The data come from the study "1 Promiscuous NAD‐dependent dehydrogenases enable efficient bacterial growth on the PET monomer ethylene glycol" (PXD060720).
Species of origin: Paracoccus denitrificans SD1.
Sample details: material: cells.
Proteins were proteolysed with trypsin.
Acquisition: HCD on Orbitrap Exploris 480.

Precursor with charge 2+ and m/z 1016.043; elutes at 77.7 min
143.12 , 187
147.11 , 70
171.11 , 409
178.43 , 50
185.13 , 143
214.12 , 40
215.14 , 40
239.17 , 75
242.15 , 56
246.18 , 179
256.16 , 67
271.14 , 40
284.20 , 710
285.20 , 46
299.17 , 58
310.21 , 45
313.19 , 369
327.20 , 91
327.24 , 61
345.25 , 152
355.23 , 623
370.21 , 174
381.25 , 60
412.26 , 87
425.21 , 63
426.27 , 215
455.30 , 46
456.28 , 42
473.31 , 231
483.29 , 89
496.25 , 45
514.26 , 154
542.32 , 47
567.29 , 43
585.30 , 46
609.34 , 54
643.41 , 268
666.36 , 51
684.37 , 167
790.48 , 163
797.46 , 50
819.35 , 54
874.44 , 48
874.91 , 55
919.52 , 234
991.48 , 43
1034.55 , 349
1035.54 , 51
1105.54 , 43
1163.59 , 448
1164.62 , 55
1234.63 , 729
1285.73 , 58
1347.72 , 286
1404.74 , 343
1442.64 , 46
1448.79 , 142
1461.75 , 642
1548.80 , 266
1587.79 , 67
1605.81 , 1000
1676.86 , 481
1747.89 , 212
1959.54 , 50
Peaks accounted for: {"a2": 143.12, "y1": 147.11, "b2": 171.11, "int. IA": 185.13, "int. LQ": 242.15, "y2": 246.18, "int. IAA": 256.16, "b3": 284.20, "int. GLQ": 299.17, "int. IAAG": 313.19, "int. QVV": 327.20, "y3-H2O": 327.24, "y3": 345.25, "b4": 355.23, "b5": 426.27, "y4-H2O": 455.30, "y4-NH3": 456.28, "y4": 473.31, "b6": 483.29, "b8-H2O": 609.34, "y6": 643.41, "b9-H2O": 666.36, "b9": 684.37, "y7": 790.48, "b10": 797.46, "y18++": 874.44, "y8": 919.52, "y9": 1034.55, "y10": 1163.59, "y11": 1234.63, "y12": 1347.72, "y13": 1404.74, "y14": 1461.75, "y15": 1548.80, "y16-H2O": 1587.79, "y16": 1605.81, "y17": 1676.86, "y18": 1747.89}
Interpretation: AVIAAGSGGLAEDEFGLQVVK - confident
Backbone bonds with an ion: 18 of 20
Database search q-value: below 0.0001
Source protein: DEAD/DEAH box helicase domain protein (Pden_1527, A1B283)
Species: Paracoccus denitrificans
Order not shown by the fragments: A1-V2, G16-L17